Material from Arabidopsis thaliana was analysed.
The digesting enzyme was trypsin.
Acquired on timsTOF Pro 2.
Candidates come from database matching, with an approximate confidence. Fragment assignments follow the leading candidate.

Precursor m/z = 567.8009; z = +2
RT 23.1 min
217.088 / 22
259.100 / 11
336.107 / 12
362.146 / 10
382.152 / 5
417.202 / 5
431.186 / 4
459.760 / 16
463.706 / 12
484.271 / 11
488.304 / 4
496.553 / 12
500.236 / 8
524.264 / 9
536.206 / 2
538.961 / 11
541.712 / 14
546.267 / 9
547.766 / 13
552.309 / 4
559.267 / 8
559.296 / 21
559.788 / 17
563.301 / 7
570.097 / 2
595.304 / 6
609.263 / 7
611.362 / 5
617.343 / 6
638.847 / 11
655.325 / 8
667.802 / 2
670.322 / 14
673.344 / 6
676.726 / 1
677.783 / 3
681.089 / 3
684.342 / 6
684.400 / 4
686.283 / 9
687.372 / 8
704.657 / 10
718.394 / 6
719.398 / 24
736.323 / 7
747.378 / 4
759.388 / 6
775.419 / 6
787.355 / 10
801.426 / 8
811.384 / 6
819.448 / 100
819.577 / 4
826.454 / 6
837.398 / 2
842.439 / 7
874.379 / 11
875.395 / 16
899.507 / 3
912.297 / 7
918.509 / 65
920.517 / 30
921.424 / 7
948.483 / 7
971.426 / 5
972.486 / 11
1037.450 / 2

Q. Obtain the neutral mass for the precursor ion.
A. 1133.587 Da, found by subtracting 1.00728 from the m/z and multiplying the difference by 2.

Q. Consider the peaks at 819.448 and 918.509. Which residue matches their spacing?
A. Taking the difference yields 99.061, in agreement with valine (V), residue mass 99.068.

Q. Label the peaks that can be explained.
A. 488.30: y4, 617.34: y5 +E, 718.39: y6 +T, 819.45: y7 +T, 918.51: y8 +V, 459.76: y8^2, 417.20: b4, 875.40: b8, 801.43: y7-18, 500.24: b5-18

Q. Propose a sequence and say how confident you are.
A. SEVTTEEVLK - 99%